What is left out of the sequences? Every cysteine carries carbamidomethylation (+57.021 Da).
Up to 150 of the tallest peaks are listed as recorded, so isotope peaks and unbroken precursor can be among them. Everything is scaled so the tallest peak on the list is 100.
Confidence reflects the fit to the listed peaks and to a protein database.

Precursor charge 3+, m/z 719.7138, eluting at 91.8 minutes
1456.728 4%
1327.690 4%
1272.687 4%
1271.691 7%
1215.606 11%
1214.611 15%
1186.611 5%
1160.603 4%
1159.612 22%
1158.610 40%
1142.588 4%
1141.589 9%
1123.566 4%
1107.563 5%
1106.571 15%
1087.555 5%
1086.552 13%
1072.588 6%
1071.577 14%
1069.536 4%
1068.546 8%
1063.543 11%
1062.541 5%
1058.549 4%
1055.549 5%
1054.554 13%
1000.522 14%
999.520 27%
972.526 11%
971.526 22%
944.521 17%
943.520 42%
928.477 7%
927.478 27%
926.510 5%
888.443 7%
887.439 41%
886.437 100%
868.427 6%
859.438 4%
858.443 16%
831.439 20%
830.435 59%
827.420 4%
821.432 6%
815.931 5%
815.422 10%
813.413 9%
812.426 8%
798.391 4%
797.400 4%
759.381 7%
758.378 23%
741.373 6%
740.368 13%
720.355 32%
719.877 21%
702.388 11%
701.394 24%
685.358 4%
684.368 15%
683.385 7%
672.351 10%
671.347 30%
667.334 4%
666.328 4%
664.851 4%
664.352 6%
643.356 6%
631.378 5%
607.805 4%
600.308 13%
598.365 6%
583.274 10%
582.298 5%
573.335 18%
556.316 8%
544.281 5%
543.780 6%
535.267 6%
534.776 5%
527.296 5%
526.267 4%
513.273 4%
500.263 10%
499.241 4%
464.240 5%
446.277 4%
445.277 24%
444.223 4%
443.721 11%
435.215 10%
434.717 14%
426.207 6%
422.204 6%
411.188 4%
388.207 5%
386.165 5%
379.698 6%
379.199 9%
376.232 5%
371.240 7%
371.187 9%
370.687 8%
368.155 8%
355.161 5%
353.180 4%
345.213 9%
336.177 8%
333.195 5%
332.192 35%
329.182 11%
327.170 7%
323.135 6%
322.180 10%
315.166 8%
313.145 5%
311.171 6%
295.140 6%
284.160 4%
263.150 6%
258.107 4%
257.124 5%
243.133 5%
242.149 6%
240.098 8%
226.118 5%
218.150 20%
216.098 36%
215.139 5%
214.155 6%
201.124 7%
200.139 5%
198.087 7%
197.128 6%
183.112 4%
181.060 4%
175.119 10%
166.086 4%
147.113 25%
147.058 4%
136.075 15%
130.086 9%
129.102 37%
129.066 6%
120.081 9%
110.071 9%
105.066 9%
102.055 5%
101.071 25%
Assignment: LRENSASQISQLEQQLNAK
ID confidence: near certain
Modified residues: none | Elemental formula: C89H153N29O33 | Calculated monoisotopic mass: 2156.1186 Da | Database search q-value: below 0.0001 | Measured neutral mass: 2156.120 Da
Fragment ions: 147.113 is y1; 218.150 is y2; 332.192 is y3; 445.277 is y4; 573.335 is y5; 701.394 is y6; 830.435 is y7; 943.520 is y8; 1071.577 is y9; 1158.610 is y10; 1271.691 is y11; 513.273 is b4; 600.308 is b5; 671.347 is b6; 336.177 is b6++; 758.378 is b7; 886.437 is b8; 443.721 is b8++; 999.520 is b9; 500.263 is b9++; 1086.552 is b10; 543.780 is b10++; 1214.611 is b11; 607.805 is b11++; 1327.690 is b12; 664.352 is b12++; 1456.728 is b13; 129.102 is y1-H2O; 130.086 is y1-NH3; 200.139 is y2-H2O; 201.124 is y2-NH3; 315.166 is y3-NH3; 684.368 is y6-NH3; 812.426 is y7-H2O; 813.413 is y7-NH3; 1054.554 is y9-NH3; 1141.589 is y10-NH3; 582.298 is b5-H2O; 327.170 is b6-H2O++; 740.368 is b7-H2O; 370.687 is b7-H2O++; 868.427 is b8-H2O; 434.717 is b8-H2O++; 1068.546 is b10-H2O; 534.776 is b10-H2O++; 535.267 is b10-NH3++; 371.240 is a3; 643.356 is a6; 858.443 is a8; 971.526 is a9; 1186.611 is a11; 198.087 is internal SQ-H2O; 214.155 is internal QI-CO; 215.139 is internal LE-CO; 216.098 is internal SQ; 240.098 is internal EQ-H2O; 242.149 is internal QI; 243.133 is internal LE; 257.124 is internal QQ; 258.107 is internal EQ; 311.171 is internal SQI-H2O; 329.182 is internal SQI; 368.155 is internal EQQ-H2O; 386.165 is internal EQQ; 101.071 is imm. Q; 102.055 is imm. E; 333.195 is y3 13C; 435.215 is b8-H2O++ 13C; 444.223 is b8++ 13C; 446.277 is y4 13C; 544.281 is b10++ 13C; 664.851 is b12++ 13C; 672.351 is b6 13C; 741.373 is b7-H2O 13C; 759.381 is b7 13C; 831.439 is y7 13C; 887.439 is b8 13C; 888.443 is b8 13C2; 944.521 is y8 13C; 972.526 is a9 13C; 1000.522 is b9 13C; 1055.549 is y9-NH3 13C; 1072.588 is y9 13C; 1087.555 is b10 13C; 1142.588 is y10-NH3 13C; 1159.612 is y10 13C; 1215.606 is b11 13C; 1272.687 is y11 13C

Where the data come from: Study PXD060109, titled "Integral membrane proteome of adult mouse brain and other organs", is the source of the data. The sample originates from Mus musculus. Sample conditions: genotype: wild type; material: intestine; extract: integral membrane fraction (carbonate-extracted); time: adult. Proteolysis: trypsin.